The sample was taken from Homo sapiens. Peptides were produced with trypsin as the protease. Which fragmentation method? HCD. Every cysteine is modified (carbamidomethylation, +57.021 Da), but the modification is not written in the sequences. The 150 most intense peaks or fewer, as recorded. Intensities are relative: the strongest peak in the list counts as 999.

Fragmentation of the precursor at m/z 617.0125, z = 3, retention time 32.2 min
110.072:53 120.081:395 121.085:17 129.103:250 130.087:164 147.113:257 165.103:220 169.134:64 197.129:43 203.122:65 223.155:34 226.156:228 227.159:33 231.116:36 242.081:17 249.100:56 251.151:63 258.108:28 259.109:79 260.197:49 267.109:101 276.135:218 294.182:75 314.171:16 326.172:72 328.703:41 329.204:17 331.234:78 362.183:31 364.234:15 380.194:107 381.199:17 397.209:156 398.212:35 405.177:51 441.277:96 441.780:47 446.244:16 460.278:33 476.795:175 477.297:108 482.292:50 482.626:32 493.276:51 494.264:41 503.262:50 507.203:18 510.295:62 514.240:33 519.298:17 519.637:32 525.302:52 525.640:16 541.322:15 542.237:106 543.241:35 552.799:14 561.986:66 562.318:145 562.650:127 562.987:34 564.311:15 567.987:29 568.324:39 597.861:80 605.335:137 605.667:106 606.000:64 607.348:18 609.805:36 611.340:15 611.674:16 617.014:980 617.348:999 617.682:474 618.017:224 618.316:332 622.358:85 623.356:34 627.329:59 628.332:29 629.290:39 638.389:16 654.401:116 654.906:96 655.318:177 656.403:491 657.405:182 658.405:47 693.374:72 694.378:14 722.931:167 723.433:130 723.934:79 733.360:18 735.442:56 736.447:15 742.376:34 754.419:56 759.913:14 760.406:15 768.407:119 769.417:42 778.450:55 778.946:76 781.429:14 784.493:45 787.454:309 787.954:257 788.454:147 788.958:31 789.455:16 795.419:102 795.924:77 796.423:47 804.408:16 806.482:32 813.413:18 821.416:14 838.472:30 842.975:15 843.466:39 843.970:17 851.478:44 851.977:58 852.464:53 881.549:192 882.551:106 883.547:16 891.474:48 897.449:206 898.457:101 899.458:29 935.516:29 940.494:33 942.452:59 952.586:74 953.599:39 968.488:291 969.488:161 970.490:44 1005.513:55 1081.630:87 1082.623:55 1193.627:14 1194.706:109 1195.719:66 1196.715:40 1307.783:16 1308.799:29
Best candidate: FQEHIIQ[Deamidated]APKPVEAIK
Estimated probability: 99%
PTMs: deamidation on Q7 | Calculated mass: 1848.0145 Da | Error: +0.6 ppm | Matched intensity: 81% | Organism: Homo sapiens
Annotated peaks: 110.072 imm(H), 120.081 imm(F), 121.085 imm(F) isotope, 129.103 y1-H2O, 130.087 y1-NH3, 147.113 y1, 169.134 PV-CO internal, 197.129 PV internal, 223.155 HI-CO internal, 226.156 PK internal, 227.159 PK internal isotope, 249.100 EH-H2O internal, 251.151 HI internal, 258.108 QE internal, 259.109 b2-NH3, 260.197 y2, 267.109 EH internal, 276.135 b2, 314.171 IQ[Deamidated]A internal, 326.172 PVE internal, 328.703 y6++, 329.204 y6++ isotope, 331.234 y3, 362.183 EHI-H2O internal, 364.234 HII internal, 380.194 EHI internal, 381.199 EHI internal isotope, 397.209 PVEA internal, 398.212 PVEA internal isotope, 405.177 b3, 441.277 y8++, 441.780 y8++ isotope, 460.278 y4, 476.795 y9++, 477.297 y9++ isotope, 482.292 y13+++, 482.626 y13+++ isotope, 493.276 EHII internal, 510.295 PVEAI internal, 514.240 a4, 525.302 y14+++, 525.640 y14+++ isotope, 541.322 y10++, 542.237 b4, 543.241 b4 isotope, 567.987 y15+++, 568.324 y15+++ isotope, 597.861 y11++, 611.340 precursor-NH3+++, 611.674 precursor-NH3+++ isotope, 617.014 precursor+++, 617.348 precursor+++ isotope, 617.682 precursor+++ 2nd isotope, 618.017 precursor+++ 3rd isotope, 622.358 PKPVEA internal, 623.356 PKPVEA internal isotope, 627.329 a5, 628.332 a5 isotope, 638.389 y6-H2O, 654.401 y12++, 654.906 y12++ isotope, 655.318 b5, 656.403 y6, 657.405 y6 isotope, 658.405 y6 2nd isotope, 722.931 y13++, 723.433 y13++ isotope, 723.934 y13++ 2nd isotope, 759.913 b13++, 768.407 b6, 769.417 b6 isotope, 778.450 y14-H2O++, 778.946 y14-NH3++, 784.493 y7, 787.454 y14++, 787.954 y14++ isotope, 788.454 y14++ 2nd isotope, 788.958 y14++ 3rd isotope, 795.419 b14++, 795.924 b14++ isotope, 796.423 b14++ 2nd isotope, 842.975 y15-NH3++, 851.478 y15++, 851.977 y15++ isotope, 881.549 y8, 882.551 y8 isotope, 883.547 y8 2nd isotope, 897.449 b7, 898.457 b7 isotope, 899.458 b7 2nd isotope, 940.494 a8, 952.586 y9, 968.488 b8, 969.488 b8 isotope, 970.490 b8 2nd isotope, 1081.630 y10, 1193.627 b10, 1194.706 y11, 1195.719 y11 isotope, 1196.715 y11 2nd isotope, 1307.783 y12